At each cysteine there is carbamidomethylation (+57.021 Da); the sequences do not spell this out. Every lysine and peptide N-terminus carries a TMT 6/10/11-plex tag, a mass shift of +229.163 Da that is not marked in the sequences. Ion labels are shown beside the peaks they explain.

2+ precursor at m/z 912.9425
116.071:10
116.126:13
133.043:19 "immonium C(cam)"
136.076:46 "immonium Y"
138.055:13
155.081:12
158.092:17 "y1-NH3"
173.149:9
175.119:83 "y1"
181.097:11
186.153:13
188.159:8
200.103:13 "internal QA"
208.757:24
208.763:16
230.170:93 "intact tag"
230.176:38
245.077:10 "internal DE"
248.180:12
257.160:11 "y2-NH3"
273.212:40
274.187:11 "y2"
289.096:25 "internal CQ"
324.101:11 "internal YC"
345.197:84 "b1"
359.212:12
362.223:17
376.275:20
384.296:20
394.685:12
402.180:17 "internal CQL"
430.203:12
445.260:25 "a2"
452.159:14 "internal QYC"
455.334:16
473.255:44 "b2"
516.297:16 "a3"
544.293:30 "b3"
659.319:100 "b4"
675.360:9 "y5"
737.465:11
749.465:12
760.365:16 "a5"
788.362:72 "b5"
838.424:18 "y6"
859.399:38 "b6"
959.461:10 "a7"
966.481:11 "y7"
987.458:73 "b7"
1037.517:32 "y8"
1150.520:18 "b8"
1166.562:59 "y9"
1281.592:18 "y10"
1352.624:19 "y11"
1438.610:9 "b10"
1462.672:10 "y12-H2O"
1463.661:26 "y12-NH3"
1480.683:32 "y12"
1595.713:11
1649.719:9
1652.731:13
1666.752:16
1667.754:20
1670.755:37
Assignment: DQADEAQYCQLVR, probability 99%
Chemical formula: C73[13C]4H122N21[15N]O27S | Mass error: +1.6 ppm | Explained intensity: 71% | Protein: Branched-chain alpha-ketoacid dehydrogenase kinase (BCKDK, O14874) | Position in protein: 144-156 | Protein's organism: Homo sapiens | Observed mass: 1823.870 Da | Order not shown by the fragments: C9-Q10

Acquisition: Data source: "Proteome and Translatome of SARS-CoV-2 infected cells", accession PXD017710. organism=Homo sapiens. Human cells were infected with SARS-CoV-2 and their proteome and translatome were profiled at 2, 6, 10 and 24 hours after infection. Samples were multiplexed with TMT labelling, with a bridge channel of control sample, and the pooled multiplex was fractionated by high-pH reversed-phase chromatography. Sample conditions: run type: fraction series; material: cells; fraction: 1. Digest: trypsin. Setup: Q Exactive HF, HCD.